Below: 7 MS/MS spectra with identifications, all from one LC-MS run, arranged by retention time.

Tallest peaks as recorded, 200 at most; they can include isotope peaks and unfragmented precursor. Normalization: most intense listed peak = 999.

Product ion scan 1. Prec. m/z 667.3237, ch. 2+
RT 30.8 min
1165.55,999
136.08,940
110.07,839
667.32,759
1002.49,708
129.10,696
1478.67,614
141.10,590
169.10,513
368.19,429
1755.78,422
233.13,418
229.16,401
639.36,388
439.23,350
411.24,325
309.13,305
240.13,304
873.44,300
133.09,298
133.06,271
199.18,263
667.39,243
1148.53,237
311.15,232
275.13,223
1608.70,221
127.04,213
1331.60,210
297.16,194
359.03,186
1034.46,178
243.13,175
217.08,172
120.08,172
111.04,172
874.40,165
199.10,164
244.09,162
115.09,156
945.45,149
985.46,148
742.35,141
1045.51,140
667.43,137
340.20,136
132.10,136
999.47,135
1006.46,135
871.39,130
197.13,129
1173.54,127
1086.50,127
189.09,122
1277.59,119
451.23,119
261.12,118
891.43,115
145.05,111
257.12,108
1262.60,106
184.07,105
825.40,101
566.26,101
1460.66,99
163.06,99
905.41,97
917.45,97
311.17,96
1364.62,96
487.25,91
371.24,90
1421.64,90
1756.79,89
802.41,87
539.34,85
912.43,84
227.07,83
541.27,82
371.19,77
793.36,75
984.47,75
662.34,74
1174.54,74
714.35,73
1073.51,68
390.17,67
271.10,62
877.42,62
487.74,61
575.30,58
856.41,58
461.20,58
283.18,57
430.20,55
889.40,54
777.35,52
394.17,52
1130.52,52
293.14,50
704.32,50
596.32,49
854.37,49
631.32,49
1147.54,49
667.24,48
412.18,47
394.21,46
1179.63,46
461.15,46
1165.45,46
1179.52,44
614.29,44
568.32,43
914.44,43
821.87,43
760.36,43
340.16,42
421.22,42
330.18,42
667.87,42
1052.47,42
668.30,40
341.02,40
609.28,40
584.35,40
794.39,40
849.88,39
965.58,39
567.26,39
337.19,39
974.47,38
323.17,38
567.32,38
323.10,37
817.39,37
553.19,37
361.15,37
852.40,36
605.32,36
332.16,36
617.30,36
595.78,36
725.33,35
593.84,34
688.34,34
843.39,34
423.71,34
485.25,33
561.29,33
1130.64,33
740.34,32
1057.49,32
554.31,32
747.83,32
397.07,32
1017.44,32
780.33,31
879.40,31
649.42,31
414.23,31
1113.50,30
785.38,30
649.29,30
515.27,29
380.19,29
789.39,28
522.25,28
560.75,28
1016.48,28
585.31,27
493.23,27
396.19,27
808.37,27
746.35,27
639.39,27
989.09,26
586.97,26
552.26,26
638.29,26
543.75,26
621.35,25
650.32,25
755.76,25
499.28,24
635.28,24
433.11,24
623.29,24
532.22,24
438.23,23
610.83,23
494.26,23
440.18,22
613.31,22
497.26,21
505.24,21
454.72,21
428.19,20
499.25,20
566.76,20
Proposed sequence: APYEAREQQEL (confidence 0.99)
Theoretical neutral mass: 1332.6310 Da
Protein: Aminopeptidase O (AOPEP, Q8N6M6)
Residues the ladder does not order: none
Fragment annotation:
132.10 → y1
802.41 → y6
873.44 → y7
1002.49 → y8
1165.55 → y9
1262.60 → y10
169.10 → b2
332.16 → b3
461.20 → b4
688.34 → b6
817.39 → b7
945.45 → b8
1073.51 → b9
243.13 → y2-H2O
371.19 → y3-H2O
499.25 → y4-H2O
785.38 → y6-NH3
856.41 → y7-NH3
984.47 → y8-H2O
985.46 → y8-NH3
1147.54 → y9-H2O
1148.53 → y9-NH3
623.29 → y10-NH3^2
141.10 → a2
789.39 → a7
917.45 → a8
1045.51 → a9
390.17 → int(PYE)
485.25 → int(AREQ)
617.30 → int(PYEAR)
746.35 → int(PYEARE)
136.08 → immonium Y

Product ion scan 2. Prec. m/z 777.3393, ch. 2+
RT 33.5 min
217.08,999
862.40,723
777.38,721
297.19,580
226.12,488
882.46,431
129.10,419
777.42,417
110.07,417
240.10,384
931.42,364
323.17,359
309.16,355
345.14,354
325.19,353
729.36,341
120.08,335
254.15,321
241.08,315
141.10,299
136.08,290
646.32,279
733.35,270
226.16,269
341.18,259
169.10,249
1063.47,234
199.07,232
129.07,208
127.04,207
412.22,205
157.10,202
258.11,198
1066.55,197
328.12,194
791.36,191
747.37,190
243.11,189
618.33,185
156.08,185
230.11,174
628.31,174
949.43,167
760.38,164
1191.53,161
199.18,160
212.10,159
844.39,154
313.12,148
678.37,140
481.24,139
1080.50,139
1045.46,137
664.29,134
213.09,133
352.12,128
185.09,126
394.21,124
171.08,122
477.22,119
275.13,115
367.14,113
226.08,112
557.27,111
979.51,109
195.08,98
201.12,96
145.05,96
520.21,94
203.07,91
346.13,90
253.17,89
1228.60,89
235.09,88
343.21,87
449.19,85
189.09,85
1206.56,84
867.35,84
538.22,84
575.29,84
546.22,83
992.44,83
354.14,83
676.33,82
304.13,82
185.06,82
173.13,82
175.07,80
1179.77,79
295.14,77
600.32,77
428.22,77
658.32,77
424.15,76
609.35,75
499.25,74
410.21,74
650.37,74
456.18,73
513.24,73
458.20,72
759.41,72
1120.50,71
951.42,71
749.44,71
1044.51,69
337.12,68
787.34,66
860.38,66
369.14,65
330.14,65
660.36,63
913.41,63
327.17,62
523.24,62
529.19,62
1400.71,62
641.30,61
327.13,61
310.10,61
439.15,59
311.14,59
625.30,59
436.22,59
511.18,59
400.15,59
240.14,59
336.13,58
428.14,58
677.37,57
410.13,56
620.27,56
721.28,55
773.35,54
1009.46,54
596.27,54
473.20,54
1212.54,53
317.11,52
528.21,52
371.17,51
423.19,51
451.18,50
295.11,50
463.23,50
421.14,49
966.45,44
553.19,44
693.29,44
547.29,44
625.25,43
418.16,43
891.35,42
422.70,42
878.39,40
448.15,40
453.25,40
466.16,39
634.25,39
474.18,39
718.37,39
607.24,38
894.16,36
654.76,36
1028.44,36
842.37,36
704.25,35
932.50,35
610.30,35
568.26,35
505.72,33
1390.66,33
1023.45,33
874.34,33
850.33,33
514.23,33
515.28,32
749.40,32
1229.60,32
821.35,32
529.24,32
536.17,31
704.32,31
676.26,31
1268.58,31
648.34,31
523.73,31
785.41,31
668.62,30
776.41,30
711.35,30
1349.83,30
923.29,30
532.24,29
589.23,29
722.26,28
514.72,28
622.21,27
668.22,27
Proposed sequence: APGVSSFTDSNQQES (confidence 0.99)
Theoretical neutral mass: 1552.6641 Da
Protein: SPARC-like protein 1 (SPARCL1, Q14515)
Residues the ladder does not order: A1-P2, E14-S15
Fragment annotation:
235.09 → y2
169.10 → b2
226.12 → b3
325.19 → b4
412.22 → b5
499.25 → b6
646.32 → b7
747.37 → b8
862.40 → b9
949.43 → b10
1063.47 → b11
1191.53 → b12
217.08 → y2-H2O
345.14 → y3-H2O
346.13 → y3-NH3
473.20 → y4-H2O
474.18 → y4-NH3
394.21 → b5-H2O
481.24 → b6-H2O
628.31 → b7-H2O
729.36 → b8-H2O
844.39 → b9-H2O
931.42 → b10-H2O
1045.46 → b11-H2O
141.10 → a2
297.19 → a4
618.33 → a7
254.15 → int(PGV)
317.11 → int(DSN)
330.14 → int(SNQ)
341.18 → int(PGVS)
371.17 → int(NQQ)
418.16 → int(TDSN)
423.19 → int(SSFT)
428.22 → int(PGVSS)
451.18 → int(SFTD)
458.20 → int(SNQQ)
575.29 → int(PGVSSF)
120.08 → immonium F

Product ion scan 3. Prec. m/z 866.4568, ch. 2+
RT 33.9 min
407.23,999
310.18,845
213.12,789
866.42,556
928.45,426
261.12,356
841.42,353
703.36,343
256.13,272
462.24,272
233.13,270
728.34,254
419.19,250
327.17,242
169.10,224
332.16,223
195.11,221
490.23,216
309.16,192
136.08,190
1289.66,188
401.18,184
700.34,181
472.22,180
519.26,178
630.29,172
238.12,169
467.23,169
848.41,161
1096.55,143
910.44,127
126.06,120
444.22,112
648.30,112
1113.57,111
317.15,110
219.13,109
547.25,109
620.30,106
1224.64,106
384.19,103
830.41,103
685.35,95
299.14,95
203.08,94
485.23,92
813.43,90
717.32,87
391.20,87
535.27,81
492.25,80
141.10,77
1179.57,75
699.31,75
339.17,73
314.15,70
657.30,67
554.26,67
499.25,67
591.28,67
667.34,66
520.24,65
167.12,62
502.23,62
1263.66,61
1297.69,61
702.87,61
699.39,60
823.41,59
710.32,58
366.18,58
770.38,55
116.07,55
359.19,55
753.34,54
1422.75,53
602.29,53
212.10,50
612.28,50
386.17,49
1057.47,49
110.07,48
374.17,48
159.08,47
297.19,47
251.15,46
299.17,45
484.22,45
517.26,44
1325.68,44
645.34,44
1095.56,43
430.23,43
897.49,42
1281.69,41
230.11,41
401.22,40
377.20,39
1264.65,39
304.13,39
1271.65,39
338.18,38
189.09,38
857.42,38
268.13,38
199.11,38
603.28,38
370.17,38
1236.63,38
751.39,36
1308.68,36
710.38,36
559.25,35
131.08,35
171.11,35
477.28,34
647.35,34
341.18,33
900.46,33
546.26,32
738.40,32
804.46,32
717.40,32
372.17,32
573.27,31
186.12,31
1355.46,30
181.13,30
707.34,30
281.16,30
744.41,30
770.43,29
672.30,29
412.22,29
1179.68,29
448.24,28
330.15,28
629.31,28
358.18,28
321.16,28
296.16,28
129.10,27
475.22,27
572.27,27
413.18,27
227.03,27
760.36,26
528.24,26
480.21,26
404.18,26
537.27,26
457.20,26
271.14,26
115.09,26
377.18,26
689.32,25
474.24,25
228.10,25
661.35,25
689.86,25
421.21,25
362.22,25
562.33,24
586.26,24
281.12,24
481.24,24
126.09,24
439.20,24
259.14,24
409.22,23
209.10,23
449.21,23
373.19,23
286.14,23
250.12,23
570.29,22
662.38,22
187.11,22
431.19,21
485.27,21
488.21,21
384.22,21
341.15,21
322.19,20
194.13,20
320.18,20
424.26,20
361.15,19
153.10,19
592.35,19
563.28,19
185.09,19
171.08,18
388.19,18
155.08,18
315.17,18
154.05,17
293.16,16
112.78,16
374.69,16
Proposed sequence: APSTYAHLSPAKTPPPP (confidence 0.99)
Theoretical neutral mass: 1730.8992 Da
Protein: Lipolysis-stimulated lipoprotein receptor (LSR, Q86X29)
Residues the ladder does not order: A1-P2, T4-Y5, P10-A11
Fragment annotation:
116.07 → y1
213.12 → y2
310.18 → y3
407.23 → y4
804.46 → y8
169.10 → b2
256.13 → b3
520.24 → b5
591.28 → b6
728.34 → b7
841.42 → b8
928.45 → b9
1096.55 → b11
1224.64 → b12
1325.68 → b13
1422.75 → b14
195.11 → y2-H2O
238.12 → b3-H2O
339.17 → b4-H2O
502.23 → b5-H2O
573.27 → b6-H2O
710.32 → b7-H2O
823.41 → b8-H2O
910.44 → b9-H2O
702.87 → b14-H2O^2
703.36 → b14-NH3^2
751.39 → b15-H2O^2
141.10 → a2
492.25 → a5
563.28 → a6
700.34 → a7
813.43 → a8
900.46 → a9
1297.69 → a13
171.08 → int(ST-H2O)
171.11 → int(TP-CO)
185.09 → int(PS)
189.09 → int(ST)
199.11 → int(TP)
209.10 → int(AH)
251.15 → int(HL)
268.13 → int(PST-H2O)
286.14 → int(PST)
296.16 → int(TPP)
297.19 → int(PAK)
322.19 → int(AHL)
338.18 → int(HLS)
372.17 → int(YAH)
384.22 → int(SPAK)
409.22 → int(AHLS)
424.26 → int(KTPP)
592.35 → int(PAKTPP)
657.30 → int(PSTYAH)
110.07 → immonium H
136.08 → immonium Y

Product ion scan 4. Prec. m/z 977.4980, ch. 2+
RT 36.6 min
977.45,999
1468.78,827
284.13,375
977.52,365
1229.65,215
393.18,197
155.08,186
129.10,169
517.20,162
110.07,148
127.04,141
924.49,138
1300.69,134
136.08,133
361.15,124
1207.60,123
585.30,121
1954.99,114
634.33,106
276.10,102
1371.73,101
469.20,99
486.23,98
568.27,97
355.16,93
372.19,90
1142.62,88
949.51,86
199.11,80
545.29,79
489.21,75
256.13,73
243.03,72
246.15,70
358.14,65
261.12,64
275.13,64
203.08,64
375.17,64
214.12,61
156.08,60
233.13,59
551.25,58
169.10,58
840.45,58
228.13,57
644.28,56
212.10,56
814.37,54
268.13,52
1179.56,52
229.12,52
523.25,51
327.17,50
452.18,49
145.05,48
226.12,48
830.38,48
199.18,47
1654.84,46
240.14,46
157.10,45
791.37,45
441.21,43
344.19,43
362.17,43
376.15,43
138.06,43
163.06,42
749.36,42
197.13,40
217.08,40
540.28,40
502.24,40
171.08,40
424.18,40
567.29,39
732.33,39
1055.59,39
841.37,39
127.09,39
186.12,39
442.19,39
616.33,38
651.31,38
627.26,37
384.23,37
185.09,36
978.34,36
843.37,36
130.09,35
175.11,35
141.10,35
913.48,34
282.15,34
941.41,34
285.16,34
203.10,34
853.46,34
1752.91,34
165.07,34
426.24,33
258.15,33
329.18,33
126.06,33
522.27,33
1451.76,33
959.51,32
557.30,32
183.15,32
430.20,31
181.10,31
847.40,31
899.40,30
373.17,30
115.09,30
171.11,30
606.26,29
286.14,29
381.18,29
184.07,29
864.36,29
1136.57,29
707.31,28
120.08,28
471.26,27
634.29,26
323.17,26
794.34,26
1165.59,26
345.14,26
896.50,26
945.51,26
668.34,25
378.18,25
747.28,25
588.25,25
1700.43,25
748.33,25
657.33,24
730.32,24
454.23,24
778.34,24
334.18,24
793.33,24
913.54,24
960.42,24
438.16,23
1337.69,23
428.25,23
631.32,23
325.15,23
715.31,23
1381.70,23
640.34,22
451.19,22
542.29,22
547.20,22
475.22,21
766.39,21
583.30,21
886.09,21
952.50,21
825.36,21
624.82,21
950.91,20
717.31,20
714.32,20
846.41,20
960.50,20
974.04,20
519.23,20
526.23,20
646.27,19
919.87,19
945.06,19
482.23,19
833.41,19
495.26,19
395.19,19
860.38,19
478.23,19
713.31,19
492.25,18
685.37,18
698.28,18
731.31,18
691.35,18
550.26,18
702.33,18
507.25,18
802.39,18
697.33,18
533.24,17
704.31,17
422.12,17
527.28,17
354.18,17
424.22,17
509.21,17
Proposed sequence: TTPGEPAASSSRPVAPSGTAL (confidence 0.99)
Theoretical neutral mass: 1952.9803 Da
Protein: Nuclear pore complex protein Nup214 (NUP214, P35658)
Residues the ladder does not order: G4-E5, S11-V14, P16-L21
Fragment annotation:
545.29 → y6
616.33 → y7
1055.59 → y11
1142.62 → y12
1229.65 → y13
1300.69 → y14
1371.73 → y15
1468.78 → y16
1654.84 → y18
203.10 → b2
527.28 → y6-H2O
1451.76 → y16-NH3
185.09 → b2-H2O
282.15 → b3-H2O
175.11 → a2
240.14 → int(PAA)
256.13 → int(TPG)
284.13 → int(PGE)
327.17 → int(PAAS)
355.16 → int(GEPA)
381.18 → int(PGEP)
523.25 → int(PGEPAA)

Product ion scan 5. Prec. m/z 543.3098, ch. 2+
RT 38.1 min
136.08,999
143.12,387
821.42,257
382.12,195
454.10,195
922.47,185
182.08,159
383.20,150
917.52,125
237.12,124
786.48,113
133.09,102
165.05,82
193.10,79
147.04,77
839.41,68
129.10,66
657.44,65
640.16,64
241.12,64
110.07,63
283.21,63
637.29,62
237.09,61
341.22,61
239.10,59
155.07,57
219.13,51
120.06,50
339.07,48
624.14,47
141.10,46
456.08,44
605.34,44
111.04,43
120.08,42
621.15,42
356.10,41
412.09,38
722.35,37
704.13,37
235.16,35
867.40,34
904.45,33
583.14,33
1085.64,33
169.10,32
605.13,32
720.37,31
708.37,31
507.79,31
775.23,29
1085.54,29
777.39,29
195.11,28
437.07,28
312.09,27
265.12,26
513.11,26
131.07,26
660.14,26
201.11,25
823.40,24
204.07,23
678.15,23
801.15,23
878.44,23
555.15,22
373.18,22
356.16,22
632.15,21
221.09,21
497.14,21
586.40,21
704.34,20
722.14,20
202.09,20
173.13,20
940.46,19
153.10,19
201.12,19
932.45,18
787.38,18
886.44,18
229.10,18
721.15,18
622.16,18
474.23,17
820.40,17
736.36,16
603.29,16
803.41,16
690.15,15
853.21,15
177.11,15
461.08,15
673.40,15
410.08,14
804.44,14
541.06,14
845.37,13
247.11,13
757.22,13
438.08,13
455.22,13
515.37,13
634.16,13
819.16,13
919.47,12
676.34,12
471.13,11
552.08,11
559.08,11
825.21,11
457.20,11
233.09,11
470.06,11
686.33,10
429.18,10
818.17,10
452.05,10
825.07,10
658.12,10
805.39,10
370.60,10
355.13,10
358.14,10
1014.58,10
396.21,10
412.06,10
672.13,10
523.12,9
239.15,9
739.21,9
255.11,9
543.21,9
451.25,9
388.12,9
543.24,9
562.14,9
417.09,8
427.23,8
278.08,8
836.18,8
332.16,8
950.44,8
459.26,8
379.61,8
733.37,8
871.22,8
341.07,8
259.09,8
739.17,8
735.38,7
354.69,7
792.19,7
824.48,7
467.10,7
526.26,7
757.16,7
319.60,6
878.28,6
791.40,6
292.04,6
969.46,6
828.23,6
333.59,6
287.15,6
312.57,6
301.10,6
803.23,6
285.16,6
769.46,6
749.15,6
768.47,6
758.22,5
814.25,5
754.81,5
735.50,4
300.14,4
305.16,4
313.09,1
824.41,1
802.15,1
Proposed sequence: APMEAAKVRI (confidence 0.90)
Theoretical neutral mass: 1084.6063 Da
Protein: Solute carrier family 25 member 3 (SLC25A3, Q00325)
Residues the ladder does not order: K7-I10
Fragment annotation:
515.37 → y4
586.40 → y5
657.44 → y6
786.48 → y7
917.52 → y8
459.26 → y8^2
1014.58 → y9
507.79 → y9^2
169.10 → b2
300.14 → b3
429.18 → b4
768.47 → y7-H2O
769.46 → y7-NH3
141.10 → a2
Probably mixed in: YTTDRVMTV (2+, m/z 543.27): y2 219.13, b2 265.12, y5 605.34, b5 637.29, y6 720.37, b6 736.36, y7 821.42, b7 867.40, y8 922.47

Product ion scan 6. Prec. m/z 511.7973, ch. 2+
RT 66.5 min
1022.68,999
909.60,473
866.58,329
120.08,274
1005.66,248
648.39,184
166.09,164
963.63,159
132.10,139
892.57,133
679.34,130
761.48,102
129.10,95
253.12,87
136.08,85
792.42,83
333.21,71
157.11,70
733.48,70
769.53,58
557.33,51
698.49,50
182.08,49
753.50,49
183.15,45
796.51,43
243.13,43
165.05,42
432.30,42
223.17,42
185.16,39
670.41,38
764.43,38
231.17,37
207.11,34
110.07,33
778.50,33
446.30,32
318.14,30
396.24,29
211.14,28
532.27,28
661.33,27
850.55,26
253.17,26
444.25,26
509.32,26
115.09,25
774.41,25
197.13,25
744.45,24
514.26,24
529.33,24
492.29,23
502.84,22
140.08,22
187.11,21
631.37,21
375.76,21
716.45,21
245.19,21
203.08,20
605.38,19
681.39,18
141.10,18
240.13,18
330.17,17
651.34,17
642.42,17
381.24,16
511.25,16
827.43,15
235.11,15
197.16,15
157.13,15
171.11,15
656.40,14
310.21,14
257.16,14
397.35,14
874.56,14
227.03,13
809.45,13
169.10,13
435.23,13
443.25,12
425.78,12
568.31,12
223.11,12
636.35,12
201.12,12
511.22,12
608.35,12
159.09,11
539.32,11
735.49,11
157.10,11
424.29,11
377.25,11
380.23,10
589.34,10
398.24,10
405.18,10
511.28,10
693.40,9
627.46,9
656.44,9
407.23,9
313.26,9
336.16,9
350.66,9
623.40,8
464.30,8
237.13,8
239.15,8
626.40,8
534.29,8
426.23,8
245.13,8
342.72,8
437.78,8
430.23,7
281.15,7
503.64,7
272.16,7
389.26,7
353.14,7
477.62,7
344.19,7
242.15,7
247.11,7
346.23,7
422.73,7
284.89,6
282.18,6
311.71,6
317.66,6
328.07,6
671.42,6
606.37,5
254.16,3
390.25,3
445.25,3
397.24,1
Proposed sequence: KQSTSFLVL (confidence 0.90)
Theoretical neutral mass: 1021.5808 Da
Protein: PDZ and LIM domain protein 1 (PDLIM1, O00151)
Residues the ladder does not order: K1-Q2, T4-S5
Fragment annotation:
132.10 → y1
231.17 → y2
257.16 → b2
344.19 → b3
532.27 → b5
679.34 → b6
792.42 → b7
239.15 → b2-H2O
240.13 → b2-NH3
514.26 → b5-H2O
661.33 → b6-H2O
774.41 → b7-H2O
651.34 → a6
764.43 → a7
120.08 → immonium F
Probably mixed in: RPAALRLLL (2+, m/z 511.85): y2 245.19, b2 254.16, b4 396.24, b5 509.32, y5 627.46, y6 698.49, y7 769.53, b7 778.50, y8 866.58

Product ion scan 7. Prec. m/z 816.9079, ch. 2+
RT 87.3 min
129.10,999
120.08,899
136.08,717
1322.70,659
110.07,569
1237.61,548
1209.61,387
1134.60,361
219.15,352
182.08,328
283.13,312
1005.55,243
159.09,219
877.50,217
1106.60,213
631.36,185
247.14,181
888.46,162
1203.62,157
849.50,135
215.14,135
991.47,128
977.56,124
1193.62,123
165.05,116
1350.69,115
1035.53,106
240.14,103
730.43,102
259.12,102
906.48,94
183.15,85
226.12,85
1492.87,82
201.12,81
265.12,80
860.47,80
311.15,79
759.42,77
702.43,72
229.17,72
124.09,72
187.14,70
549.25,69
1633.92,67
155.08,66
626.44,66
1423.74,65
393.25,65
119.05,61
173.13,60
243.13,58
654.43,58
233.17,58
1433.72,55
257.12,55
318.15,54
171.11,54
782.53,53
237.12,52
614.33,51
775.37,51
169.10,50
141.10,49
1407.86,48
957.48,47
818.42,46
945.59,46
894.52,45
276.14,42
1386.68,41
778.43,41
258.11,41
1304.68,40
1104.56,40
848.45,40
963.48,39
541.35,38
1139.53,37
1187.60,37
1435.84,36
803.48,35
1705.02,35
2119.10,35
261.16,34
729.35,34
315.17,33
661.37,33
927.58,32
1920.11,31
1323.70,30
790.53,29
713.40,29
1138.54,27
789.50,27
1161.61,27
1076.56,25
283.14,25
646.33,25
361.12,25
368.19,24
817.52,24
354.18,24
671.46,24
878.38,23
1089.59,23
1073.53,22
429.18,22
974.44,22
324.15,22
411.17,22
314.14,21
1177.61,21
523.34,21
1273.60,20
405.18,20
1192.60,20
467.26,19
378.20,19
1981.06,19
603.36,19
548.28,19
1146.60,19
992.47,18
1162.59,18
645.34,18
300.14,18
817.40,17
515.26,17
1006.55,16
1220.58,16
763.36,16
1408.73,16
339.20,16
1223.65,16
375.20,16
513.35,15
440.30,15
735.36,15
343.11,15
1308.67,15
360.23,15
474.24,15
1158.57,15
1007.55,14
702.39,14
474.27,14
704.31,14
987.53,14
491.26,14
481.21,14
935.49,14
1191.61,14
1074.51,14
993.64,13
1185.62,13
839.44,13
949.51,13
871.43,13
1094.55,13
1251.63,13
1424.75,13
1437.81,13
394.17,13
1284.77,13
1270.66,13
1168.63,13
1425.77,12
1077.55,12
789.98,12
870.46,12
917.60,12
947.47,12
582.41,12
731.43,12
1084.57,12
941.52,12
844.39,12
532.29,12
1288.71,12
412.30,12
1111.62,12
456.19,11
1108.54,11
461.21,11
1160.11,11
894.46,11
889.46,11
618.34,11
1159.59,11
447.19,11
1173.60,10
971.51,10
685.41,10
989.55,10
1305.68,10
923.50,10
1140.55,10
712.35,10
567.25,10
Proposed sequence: VFLDRVFQECLTY (confidence 0.99)
Theoretical neutral mass: 1631.8018 Da
Protein: Serine/threonine-protein phosphatase 2A regulatory subunit B'' subunit gamma (PPP2R3C, Q969Q6)
Residues the ladder does not order: V1-F2
Fragment annotation:
182.08 → y1
283.13 → y2
1158.57 → y9
1273.60 → y10
1386.68 → y11
247.14 → b2
360.23 → b3
631.36 → b5
730.43 → b6
877.50 → b7
1005.55 → b8
1134.60 → b9
1237.61 → b10
1350.69 → b11
265.12 → y2-H2O
378.20 → y3-H2O
481.21 → y4-H2O
1140.55 → y9-H2O
614.33 → b5-NH3
713.40 → b6-NH3
860.47 → b7-NH3
1220.58 → b10-NH3
1433.72 → b12-H2O
219.15 → a2
603.36 → a5
702.43 → a6
849.50 → a7
977.56 → a8
1106.60 → a9
1209.61 → a10
1322.70 → a11
300.14 → int(CLT-H2O)
318.15 → int(CLT)
343.11 → int(QEC-H2O)
361.12 → int(QEC)
375.20 → int(VFQ)
405.18 → int(FQE)
447.19 → int(ECLT)
532.29 → int(FLDR)
120.08 → immonium F
136.08 → immonium Y
731.43 → b6 M+1
1323.70 → a11 M+1

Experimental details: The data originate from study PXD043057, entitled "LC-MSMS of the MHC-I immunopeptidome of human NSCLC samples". The biological source of the sample is Homo sapiens. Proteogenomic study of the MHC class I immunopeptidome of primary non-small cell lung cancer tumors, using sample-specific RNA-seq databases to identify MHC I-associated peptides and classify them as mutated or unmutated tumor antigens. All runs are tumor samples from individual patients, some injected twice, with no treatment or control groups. Recorded for this sample: material: lung tumor tissue; clinical group: non-small cell lung carcinoma; extract: MHC class I immunoprecipitation (W6/32), eluted peptides. Protease: none. What were the spectra measured on? orbitrap.